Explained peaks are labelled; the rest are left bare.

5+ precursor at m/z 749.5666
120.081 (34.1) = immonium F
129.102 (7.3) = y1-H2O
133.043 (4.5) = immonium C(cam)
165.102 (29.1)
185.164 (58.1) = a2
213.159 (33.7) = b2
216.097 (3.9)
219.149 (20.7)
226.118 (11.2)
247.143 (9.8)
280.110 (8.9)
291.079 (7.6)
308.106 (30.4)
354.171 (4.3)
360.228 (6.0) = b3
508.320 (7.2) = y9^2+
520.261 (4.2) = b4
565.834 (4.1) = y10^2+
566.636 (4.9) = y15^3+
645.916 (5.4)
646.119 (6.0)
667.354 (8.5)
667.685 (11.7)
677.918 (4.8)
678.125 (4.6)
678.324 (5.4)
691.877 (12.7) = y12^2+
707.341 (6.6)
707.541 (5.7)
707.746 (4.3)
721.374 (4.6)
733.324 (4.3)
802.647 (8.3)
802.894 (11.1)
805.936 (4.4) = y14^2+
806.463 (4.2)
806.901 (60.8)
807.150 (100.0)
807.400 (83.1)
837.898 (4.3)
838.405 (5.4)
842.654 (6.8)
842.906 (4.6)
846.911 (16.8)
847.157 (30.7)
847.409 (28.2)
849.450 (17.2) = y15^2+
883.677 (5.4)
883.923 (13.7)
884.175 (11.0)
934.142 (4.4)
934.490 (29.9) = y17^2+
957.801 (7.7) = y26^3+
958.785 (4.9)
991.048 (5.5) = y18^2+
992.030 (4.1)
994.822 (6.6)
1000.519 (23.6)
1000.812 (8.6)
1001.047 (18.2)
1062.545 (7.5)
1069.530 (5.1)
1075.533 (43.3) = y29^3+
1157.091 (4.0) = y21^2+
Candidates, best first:
1. LVFC(cam)PQQAEDDKC(cam)GDIGISIDHDDGTRRLVVSK [90%]
Mods: carbamidomethylation on C4 and carbamidomethylation on C13; Elemental formula: C157H255N47O55S2; Theoretical neutral mass: 3742.8043 Da; Explained intensity: 30%; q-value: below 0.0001; Stretches of unproven order: L1-V2, P5-Q7, A8-K12, C13-D15, G17-I18, I20-D21, H22-D23, G25-K33

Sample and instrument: Bead-beating lysis in 5% SDS, S-Trap digestion with trypsin, 1 µg peptides on 75 cm PepMap C18 nanoLC, 140 min gradient, Orbitrap Exploris 480 DDA top-15. Sample details: material: tempeh; extract: SDS lysate, S-Trap tryptic peptides. The digesting enzyme was trypsin. Setup: Orbitrap Exploris 480, HCD.